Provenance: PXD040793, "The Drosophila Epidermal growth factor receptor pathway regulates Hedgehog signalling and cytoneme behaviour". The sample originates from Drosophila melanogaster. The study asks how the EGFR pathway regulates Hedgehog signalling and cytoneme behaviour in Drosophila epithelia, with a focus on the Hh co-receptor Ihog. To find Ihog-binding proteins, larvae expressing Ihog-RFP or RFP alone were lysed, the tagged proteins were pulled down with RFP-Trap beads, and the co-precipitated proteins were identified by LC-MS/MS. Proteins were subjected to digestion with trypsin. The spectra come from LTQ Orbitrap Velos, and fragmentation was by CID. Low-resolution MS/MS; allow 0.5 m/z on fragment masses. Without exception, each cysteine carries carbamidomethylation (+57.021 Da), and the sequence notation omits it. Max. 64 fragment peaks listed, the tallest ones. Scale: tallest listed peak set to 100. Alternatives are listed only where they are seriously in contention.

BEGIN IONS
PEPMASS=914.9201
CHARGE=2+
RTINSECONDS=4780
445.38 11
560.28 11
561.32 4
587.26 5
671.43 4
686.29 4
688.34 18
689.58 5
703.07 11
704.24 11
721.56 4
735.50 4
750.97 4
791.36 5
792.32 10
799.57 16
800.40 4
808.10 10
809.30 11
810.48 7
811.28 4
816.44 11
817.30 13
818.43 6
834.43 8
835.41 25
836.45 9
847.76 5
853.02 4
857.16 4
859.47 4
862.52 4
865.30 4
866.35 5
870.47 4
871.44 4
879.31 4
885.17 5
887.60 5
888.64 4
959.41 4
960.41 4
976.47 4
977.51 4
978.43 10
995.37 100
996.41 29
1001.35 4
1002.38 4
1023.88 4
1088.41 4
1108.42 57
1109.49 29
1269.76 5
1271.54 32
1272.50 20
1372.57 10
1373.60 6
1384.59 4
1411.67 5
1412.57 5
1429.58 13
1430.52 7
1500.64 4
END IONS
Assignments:
  995.37 y8
  1108.42 y9
  1271.54 y10
  996.41 y8 iso1
  1109.49 y9 iso1
  835.41 y7
  1272.50 y10 iso1
  688.34 y6
  799.57 y14-H2O++
  1429.58 y12
  817.30 b8-NH3 or y7-H2O
  816.44 b8-H2O
  560.28 y5
  445.38 y4
  1372.57 y11
  978.43 y8-NH3
  836.45 y7 iso1
  834.43 b8
  1430.52 y12 iso1
  1373.60 y11 iso1
  1411.67 y12-H2O
  976.47 b9-H2O
  1500.64 y13
  561.32 y5 iso1
  1384.59 b12
  750.97 y13++
Sequence: VNDAGTYICFQDNGVR
ID confidence: confident
PTMs: only the fixed ones | Elemental formula: C77H117N23O27S | Theoretical neutral mass: 1827.8210 Da | Neutral mass: 1827.826 Da | Order not fixed by the main ion series: V1-D3, N13-R16